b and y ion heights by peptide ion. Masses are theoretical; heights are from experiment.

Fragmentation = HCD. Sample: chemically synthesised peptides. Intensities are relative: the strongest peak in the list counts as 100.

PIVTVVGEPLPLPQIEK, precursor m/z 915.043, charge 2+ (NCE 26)
147.1128, 3 y1
211.1441, 17 b2
276.1554, 5 y2
310.2125, 28 b3
389.2395, 6 y3
411.2602, 23 b4
510.3286, 38 b5
609.3970, 34 b6
614.3508, 49 y5
666.4185, 8 b7
795.4611, 38 b8
809.9744, 3 y15++
824.4876, 39 y7
892.5139, 1 b9
937.5717, 3 y8
1005.5979, 15 b10
1034.6245, 100 y9
1163.6670, 17 y10
1215.7347, 22 b12
1220.6885, 89 y11
1319.7570, 72 y12
1418.8253, 15 y13
1440.8461, 3 b14
1519.8730, 19 y14
1553.9302, 5 b15
1618.9414, 8 y15
1682.9728, 1 b16

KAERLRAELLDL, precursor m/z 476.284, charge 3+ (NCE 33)
132.1019, 29 y1
247.1288, 18 y2
377.7378, 1 b6++
477.7776, 25 b8++
534.3196, 30 b9++
590.8617, 27 b10++
648.3751, 100 b11++
649.8750, 4 y11++

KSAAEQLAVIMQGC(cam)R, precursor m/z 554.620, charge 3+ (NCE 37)
175.1190, 26 y1
287.1714, 2 b3
308.1585, 12 b6++
335.1496, 3 y2
358.2085, 7 b4
364.7005, 7 b7++
392.1711, 38 y3
487.2511, 11 b5
520.2296, 47 y4
615.3097, 46 b6
651.2701, 100 y5
728.3937, 38 b7
764.3542, 65 y6
799.4308, 46 b8
863.4226, 41 y7
898.4993, 35 b9
934.4597, 11 y8
1011.5833, 3 b10

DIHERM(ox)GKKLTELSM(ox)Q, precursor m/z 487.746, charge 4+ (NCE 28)
147.0764, 96 y1
229.1183, 9 b2
294.1118, 4 y2
326.1641, 4 b5++
366.1772, 9 b3
371.1941, 4 b9+++
408.8888, 4 b10+++
442.5713, 4 b11+++
483.2522, 2 y8++
485.5855, 9 b12+++
492.2400, 2 b8++
495.2198, 4 b4
523.2802, 32 b13+++
552.2909, 100 b14+++
556.2875, 4 b9++
573.9554, 39 y14+++
601.3027, 44 b15+++
612.8295, 2 b10++
663.3533, 2 b11++
727.8746, 7 b12++
784.4167, 12 b13++
827.9327, 18 b14++

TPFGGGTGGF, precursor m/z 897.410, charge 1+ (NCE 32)
166.0863, 14 y1
199.1077, 60 b2
223.1077, 14 y2
280.1292, 22 y3
346.1761, 43 b3
381.1768, 21 y4
403.1976, 50 b4
438.1983, 11 y5
460.2191, 26 b5
495.2198, 19 y6
517.2405, 41 b6
552.2413, 62 y7
618.2882, 25 b7
675.3097, 20 b8
699.3097, 25 y8
732.3311, 19 b9
796.3624, 100 y9

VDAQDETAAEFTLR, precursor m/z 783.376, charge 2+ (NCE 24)
175.1190, 10 y1
215.1026, 27 b2
286.1397, 19 b3
288.2030, 9 y2
389.2507, 22 y3
414.1983, 24 b4
529.2253, 23 b5
536.3191, 39 y4
640.8095, 20 y11++
658.2679, 14 b6
665.3617, 39 y5
676.3281, 27 y12++
733.8416, 4 y13++
736.3988, 79 y6
759.3156, 9 b7
807.4359, 74 y7
830.3527, 10 b8
901.3898, 7 b9
908.4836, 90 y8
1030.4324, 6 b10
1037.5262, 49 y9
1152.5531, 100 y10
1177.5007, 5 b11
1280.6117, 13 y11
1351.6488, 8 y12
1466.6758, 3 y13

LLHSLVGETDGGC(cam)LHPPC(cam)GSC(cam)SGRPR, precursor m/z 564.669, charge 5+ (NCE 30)
175.1190, 4 y1
272.1717, 2 y2
364.2343, 7 b3
410.8537, 15 y11+++
451.2664, 8 b4
456.5400, 7 y12+++
547.5782, 5 y14+++
564.3504, 15 b5
566.5854, 12 y15+++
567.2505, 21 y10++
585.5926, 51 y16+++
615.7770, 100 y11++
623.9349, 47 y17+++
657.6174, 20 y18+++
663.4188, 15 b6
684.3064, 18 y12++
719.6388, 4 y20+++
720.4403, 8 b7
740.8484, 5 y13++
849.4828, 10 b8
877.8853, 1 y16++
935.3987, 2 y17++

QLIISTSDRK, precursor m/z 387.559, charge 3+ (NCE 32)
147.1128, 13 y1
152.1106, 9 y2++
242.1499, 8 b2
253.1401, 7 y4++
303.2139, 29 y2
303.6639, 13 y5++
347.1799, 28 y6++
355.2340, 7 b3
403.7220, 13 y7++
418.2408, 16 y3
505.2729, 70 y4
606.3206, 45 y5
693.3526, 100 y6
806.4366, 16 y7

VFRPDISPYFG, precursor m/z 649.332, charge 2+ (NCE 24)
223.1077, 64 y2
247.1441, 1 b2
386.1711, 2 y3
403.2452, 8 b3
456.7505, 30 b8++
483.2238, 30 y4
538.2822, 22 b9++
570.2559, 8 y5
611.8164, 41 b10++
615.3250, 5 b5
728.4090, 16 b6
815.4410, 49 b7
895.4196, 3 y8
1051.5208, 2 y9
1075.5571, 100 b9

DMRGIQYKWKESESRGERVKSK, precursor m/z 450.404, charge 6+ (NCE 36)
147.1128, 53 y1
202.0916, 16 b3++
230.6023, 5 b4++
231.1577, 12 y4++
234.1448, 14 y2
247.0747, 7 b2
287.1443, 5 b5++
309.2083, 9 y5++
349.5403, 55 y9+++
392.5546, 3 y10+++
403.1758, 24 b3
421.5652, 40 y11+++
460.1973, 74 b4
464.5794, 38 y12+++
507.2777, 47 y13+++
569.3042, 57 y14+++
573.2814, 48 b5
588.3282, 10 y10++
612.0025, 17 y15+++
631.8442, 41 y11++
696.3655, 100 y12++
701.3399, 9 b6
760.4130, 38 y13++
779.3903, 5 b19+++
853.4526, 17 y14++

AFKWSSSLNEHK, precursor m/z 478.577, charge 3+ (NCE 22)
147.1128, 6 y1
219.1128, 14 b2
264.1323, 4 y4++
284.1717, 7 y2
310.6632, 2 b5++
320.6743, 9 y5++
347.2078, 3 b3
354.1792, 3 b6++
364.1903, 12 y6++
397.6952, 3 b7++
407.7063, 8 y7++
413.2143, 5 y3
451.2223, 7 y8++
454.2372, 1 b8++
527.2573, 45 y4
533.2871, 3 b4
544.2620, 35 y9++
575.7800, 2 b10++
608.3094, 100 y10++
620.3191, 4 b5
640.3413, 14 y5
644.3094, 8 b11++
681.8437, 23 y11++
707.3511, 4 b6
727.3734, 15 y6
794.3832, 16 b7
814.4053, 6 y7
901.4374, 4 y8
907.4672, 1 b8
1087.5167, 4 y9